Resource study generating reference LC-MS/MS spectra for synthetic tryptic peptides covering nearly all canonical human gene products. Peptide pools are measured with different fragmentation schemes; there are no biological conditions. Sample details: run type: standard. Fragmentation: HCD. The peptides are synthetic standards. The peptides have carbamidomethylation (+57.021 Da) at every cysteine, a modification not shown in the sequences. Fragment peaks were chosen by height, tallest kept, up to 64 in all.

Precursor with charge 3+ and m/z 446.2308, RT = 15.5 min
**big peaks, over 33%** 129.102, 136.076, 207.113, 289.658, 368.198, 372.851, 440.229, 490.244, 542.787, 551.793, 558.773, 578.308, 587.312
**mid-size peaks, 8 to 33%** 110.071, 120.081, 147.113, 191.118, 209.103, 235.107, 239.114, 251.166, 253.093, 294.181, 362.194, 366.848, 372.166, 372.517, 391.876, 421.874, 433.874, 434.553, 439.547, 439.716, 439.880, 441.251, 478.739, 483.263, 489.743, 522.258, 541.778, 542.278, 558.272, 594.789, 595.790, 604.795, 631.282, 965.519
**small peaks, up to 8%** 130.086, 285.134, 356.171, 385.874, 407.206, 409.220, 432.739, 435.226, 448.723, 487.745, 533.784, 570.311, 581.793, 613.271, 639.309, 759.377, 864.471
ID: YAHTSAKHFFK (confident)
Mods: none | Elemental formula: C64H89N17O15 | Theoretical neutral mass: 1335.6724 Da | Error: -1.4 ppm | Matched intensity: 59% | Backbone bonds with an ion: 9 of 10 | Neutral mass: 1335.671 Da | Residues whose order the peaks leave open: S5-A6
Fragment annotation: y9++ 551.793, y9+++ 368.198, Imm-Y 136.076, y10++ 587.312, precursor-H2O+++ 440.229, a2 207.113, y9-H2O++ 542.787, y4 578.308, y4++ 289.658, y1-H2O 129.102, y8++ 483.263, b2 235.107, y10+++ 391.876, Imm-H 110.071, b10++ 595.790, b3 372.166, Imm-F 120.081, y3 441.251, y1 147.113, b9++ 522.258, y2 294.181, y8 965.519, b6 631.282, AH internal 209.103, b8-H2O++ 439.716, HT internal 239.114, b6-H2O 613.271, y7 864.471, HF internal 285.134, y1-NH3 130.086, b8++ 448.723, b7 759.377, y7++ 432.739